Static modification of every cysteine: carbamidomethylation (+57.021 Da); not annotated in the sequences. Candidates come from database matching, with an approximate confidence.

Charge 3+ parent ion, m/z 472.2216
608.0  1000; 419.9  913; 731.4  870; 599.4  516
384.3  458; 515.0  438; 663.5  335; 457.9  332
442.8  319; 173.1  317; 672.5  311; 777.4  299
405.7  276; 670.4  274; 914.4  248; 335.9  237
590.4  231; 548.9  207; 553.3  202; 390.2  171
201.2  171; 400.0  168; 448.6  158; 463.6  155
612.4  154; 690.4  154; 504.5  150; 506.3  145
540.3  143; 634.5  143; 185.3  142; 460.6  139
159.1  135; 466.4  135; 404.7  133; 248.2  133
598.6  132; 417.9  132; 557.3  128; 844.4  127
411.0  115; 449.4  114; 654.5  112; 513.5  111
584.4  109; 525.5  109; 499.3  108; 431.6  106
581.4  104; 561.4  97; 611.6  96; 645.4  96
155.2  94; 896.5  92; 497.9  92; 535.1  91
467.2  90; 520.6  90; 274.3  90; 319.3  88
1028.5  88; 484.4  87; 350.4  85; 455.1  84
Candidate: AEWNHSHYAATK
Certainty: firm, 99%
Chemical formula: C63H87N19O19
Precursor error: +0.3 ppm
Explained intensity: 36%
Bonds covered: 10 of 11
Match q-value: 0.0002
Ion assignments:
- immonium W, 159.1
- a2, 173.1
- b2, 201.2
- y2, 248.2
- y3, 319.3
- y4, 390.2
- b7++, 431.6
- y8++, 457.9
- precursor-H2O+++, 466.4
- b8++, 513.5
- y9++, 515.0
- b9++, 548.9
- y5, 553.3
- b10++, 584.4
- y10++, 608.0
- y11++, 672.5
- y6, 690.4
- y7, 777.4
- y8, 914.4
- y9, 1028.5

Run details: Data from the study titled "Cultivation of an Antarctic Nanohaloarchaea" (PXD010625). Conditions of this sample: run type: fraction series; organism: Candidatus Nanohaloarchaeum antarcticus with Halorubrum lacusprofundi (enrichment co-culture); material: cells (whole cell protein extract); extract: SDS-PAGE gel slice, in-gel trypsin digest; fraction: gel slice below 52 kDa. Protease: trypsin. Instrument = Orbitrap Fusion Lumos. Low-resolution MS/MS; allow 0.5 m/z on fragment masses.